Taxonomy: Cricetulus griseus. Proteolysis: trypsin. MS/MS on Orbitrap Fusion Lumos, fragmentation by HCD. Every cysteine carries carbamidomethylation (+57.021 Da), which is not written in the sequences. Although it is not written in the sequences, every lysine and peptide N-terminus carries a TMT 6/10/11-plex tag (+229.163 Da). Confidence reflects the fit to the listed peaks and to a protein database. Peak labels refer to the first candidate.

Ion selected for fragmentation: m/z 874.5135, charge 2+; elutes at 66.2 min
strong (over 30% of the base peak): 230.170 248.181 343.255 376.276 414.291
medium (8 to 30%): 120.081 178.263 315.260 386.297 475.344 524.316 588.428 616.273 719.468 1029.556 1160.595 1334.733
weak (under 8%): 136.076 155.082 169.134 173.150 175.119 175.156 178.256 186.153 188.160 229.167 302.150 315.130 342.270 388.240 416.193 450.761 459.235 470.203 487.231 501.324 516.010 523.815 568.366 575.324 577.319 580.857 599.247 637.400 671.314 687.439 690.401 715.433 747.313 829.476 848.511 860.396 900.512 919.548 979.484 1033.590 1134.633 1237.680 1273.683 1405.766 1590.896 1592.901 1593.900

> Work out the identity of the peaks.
[(120.081, "immonium F"), (155.082, "int(PG)"), (230.170, "tag ion"), (302.150, "int(PGF)"), (315.130, "int(NAE)"), (315.260, "a1"), (343.255, "b1"), (376.276, "y1"), (386.297, "a2"), (414.291, "b2"), (416.193, "int(PGFN)"), (475.344, "y2"), (487.231, "int(PGFNA)"), (568.366, "b4"), (588.428, "y3"), (616.273, "int(PGFNAE)"), (687.439, "a5"), (715.433, "b5"), (719.468, "y4"), (829.476, "b6"), (848.511, "y5"), (900.512, "b7"), (919.548, "y6"), (1029.556, "b8"), (1033.590, "y7"), (1160.595, "b9"), (1237.680, "y9"), (1273.683, "b10"), (1334.733, "y10"), (1405.766, "y11")]

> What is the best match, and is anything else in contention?
LAPGFNAEMIVK
Reliability: 0.99

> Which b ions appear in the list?
b1, b2, b4, b5, b6, b7, b8, b9 and b10.

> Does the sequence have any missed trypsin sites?
None.